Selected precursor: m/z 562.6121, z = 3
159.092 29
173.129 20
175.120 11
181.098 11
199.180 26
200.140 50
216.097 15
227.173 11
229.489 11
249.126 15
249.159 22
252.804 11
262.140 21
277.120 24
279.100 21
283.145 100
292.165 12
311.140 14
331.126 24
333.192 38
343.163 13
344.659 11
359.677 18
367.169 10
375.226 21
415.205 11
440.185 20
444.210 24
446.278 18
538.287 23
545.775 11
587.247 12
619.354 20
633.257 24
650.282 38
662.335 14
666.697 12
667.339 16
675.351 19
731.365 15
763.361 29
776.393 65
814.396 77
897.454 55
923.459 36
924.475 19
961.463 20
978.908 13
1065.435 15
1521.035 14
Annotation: y2 +WK 333.192, y3 +L 446.278, y5 +ND 675.351, y6 +T 776.393, y7 +F 923.459, b2 +YK 292.165, b5 +EDN 650.282, b6 +I 763.361, b5-NH3 633.257, int TND 331.126, int DNI 343.163, int TNDL 444.210, imm. W 159.092
Hits:
#1 YKEDNIFTNDLWK	99%
Chemical formula: C78H112N18O24
Monoisotopic mass: 1684.8097 Da
Matched intensity: 31%
Looks chimeric with: YFFEYIDK, charge 2, m/z 562.77; its peaks: y2 262.140, b2 311.140, y3 375.226, y4 538.287, b4 587.247, y6 814.396, y7 961.463

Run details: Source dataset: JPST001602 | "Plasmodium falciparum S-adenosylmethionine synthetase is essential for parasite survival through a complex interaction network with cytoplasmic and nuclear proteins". Recorded for this sample: organism: Plasmodium falciparum; strain: NF54; extract: streptavidin pull-down of biotinylated proteins; method: nanoLC-MS/MS Orbitrap Exploris 480 DDA positive mode. The digesting enzyme was trypsin. Method used for fragmentation: HCD.